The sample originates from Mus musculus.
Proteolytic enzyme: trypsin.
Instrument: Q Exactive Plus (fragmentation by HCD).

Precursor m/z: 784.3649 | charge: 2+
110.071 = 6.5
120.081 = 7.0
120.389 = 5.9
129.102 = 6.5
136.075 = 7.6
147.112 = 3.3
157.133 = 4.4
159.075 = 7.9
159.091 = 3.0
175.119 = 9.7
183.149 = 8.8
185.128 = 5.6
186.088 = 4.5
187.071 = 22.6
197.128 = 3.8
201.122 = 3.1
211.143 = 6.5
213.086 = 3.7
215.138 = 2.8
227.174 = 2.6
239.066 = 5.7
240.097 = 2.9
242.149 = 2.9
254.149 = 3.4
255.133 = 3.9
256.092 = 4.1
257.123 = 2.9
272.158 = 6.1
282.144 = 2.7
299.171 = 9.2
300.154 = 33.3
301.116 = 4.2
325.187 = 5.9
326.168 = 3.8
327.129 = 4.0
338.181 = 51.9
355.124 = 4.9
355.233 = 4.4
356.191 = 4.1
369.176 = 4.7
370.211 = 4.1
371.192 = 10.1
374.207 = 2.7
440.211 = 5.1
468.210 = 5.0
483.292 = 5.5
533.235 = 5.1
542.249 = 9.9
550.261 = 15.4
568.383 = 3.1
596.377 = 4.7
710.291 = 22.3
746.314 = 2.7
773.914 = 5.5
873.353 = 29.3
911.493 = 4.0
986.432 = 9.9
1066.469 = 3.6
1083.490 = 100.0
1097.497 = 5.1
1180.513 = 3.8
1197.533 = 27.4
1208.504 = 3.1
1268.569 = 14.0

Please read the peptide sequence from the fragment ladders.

The precursor is at m/z 784.3649, its charge is 2+, and its neutral mass is 1566.715 Da.

Start at 19.018 (water plus a proton) and follow the y series from the C-terminus:
y1 175.119: +156.101 = R
y2 338.181: +163.062 = Y
y4 550.261: +212.080 = a gap consistent with D + P
y5 710.291: +160.030 = C(+57.02)
y6 873.353: +163.062 = Y
y7 986.432: +113.079 = L/I
y8 1083.490: +97.058 = P
y9 1197.533: +114.043 = N
y10 1268.569: +71.036 = A
MH+ exceeds the last y ion by 299.15, corresponding to a gap consistent with L/I + W

b ions in order from the N-terminus, measured from a proton (1.007):
b ion 187.071: +186.064 = a gap consistent with W, or A + D, or E + G
b ion 300.154: +113.083 = L/I
b ion 371.192: +71.038 = A

Result: <186.064>LANPLYC[Carbamidomethyl]<212.080>YR, incomplete where a mass is shown. I and L are not distinguished.

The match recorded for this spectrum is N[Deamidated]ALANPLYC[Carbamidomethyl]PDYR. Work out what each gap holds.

N[Deamidated]A weighs 186.064, for the gap of 186.064.
PD weighs 212.080, for the gap of 212.080.
The peptide's calculated mass is 1566.714 Da.

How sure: high
Identified fragments: Y immonium (136.075), int. AL-CO (157.133), a2 (159.075), y1 (175.119), int. PL-CO (183.149), int. AL (185.128), int. AN (186.088), b2 (187.071), int. PL (211.143), int. PD (213.086), a3 (272.158), b3-H2O (282.144), int. LAN (299.171), b3 (300.154), int. NPL (325.187), y2 (338.181), b4 (371.192), int. PLY (374.207), b5-NH3 (468.210), y4-NH3 (533.235), y8^2+ (542.249), y4 (550.261), y5 (710.291), int. PLYC[Carbamidomethyl]PD (746.314), y6 (873.353), y7 (986.432), y8-NH3 (1066.469), y8 (1083.490), b10-H2O (1097.497), y9-NH3 (1180.513), y9 (1197.533), y10 (1268.569)